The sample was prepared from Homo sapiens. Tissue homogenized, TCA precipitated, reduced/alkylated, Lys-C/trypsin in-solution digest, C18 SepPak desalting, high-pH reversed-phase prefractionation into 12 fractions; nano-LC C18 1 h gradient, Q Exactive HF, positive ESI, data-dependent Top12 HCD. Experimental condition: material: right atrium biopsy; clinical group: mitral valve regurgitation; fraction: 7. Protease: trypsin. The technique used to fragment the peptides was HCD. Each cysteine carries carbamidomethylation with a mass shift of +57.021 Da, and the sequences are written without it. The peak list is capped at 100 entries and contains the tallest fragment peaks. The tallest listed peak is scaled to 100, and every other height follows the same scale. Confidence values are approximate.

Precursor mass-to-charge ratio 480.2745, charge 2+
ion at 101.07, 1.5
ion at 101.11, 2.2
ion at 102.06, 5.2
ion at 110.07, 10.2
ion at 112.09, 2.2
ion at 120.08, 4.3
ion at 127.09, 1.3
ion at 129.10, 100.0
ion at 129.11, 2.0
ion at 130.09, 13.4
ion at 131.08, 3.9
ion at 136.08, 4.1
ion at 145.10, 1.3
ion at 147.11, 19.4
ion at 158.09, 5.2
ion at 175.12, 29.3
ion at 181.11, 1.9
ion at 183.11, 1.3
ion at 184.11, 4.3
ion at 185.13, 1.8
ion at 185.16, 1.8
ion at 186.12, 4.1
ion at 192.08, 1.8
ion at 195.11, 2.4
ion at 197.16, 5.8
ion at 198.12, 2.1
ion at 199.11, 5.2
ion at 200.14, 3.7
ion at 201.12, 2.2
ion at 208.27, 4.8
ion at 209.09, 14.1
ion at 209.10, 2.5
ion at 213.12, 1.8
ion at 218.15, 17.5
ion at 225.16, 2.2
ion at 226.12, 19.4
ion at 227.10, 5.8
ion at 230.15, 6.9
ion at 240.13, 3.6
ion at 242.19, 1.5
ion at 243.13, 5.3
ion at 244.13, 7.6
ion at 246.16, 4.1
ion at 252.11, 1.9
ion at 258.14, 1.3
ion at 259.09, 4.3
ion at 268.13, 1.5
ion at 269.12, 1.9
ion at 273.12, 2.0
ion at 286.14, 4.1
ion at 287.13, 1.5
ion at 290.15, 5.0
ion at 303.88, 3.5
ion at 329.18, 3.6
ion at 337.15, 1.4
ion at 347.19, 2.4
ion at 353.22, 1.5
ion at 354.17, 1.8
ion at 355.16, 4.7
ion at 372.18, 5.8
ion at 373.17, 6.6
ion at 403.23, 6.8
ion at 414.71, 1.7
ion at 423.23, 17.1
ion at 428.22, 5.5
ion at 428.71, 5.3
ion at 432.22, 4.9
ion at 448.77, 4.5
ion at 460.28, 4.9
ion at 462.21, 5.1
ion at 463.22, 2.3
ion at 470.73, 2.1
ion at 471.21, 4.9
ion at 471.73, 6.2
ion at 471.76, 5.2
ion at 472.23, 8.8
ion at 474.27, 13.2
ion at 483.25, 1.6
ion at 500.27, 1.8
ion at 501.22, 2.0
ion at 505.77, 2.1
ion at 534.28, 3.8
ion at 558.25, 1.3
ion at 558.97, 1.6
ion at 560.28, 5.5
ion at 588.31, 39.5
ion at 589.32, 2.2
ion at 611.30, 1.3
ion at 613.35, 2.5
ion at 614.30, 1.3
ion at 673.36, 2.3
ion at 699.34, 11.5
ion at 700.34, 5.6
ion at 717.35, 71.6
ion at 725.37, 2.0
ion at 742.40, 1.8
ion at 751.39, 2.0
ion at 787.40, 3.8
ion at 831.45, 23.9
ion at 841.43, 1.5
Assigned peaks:
| m/z | ion |
|---|---|
| 129.10 | y(1)-H2O |
| 831.45 | y(7) |
| 147.11 | y(1) |
| 218.15 | y(2) |
| 130.09 | y(1)-NH3 |
| 471.76 | precursor-NH3++ |
| 102.06 | Imm-E |
| 460.28 | y(4) |
| 200.14 | y(2)-H2O |
| 329.18 | y(3)-H2O |
| 613.35 | b(5) |
| 347.19 | y(3) |
| 225.16 | b(2)-NH3 |
| 201.12 | y(2)-NH3 |
| 101.11 | a(1) |
| 589.32 | y(5) |
| 725.37 | b(6)-NH3 |
| 742.40 | b(6) |
| 500.27 | b(4) |
| 483.25 | b(4)-NH3 |
| 353.22 | b(3)-H2O |
| 242.19 | b(2) |
First choice: KLEEIEAK 99%
Modified residues: none
Molecular formula: C42H74N10O15
Calculated mass: 958.5335 Da
Precursor error: +1.0 ppm
Measured neutral mass: 958.534 Da
Order not fixed by the main ion series: none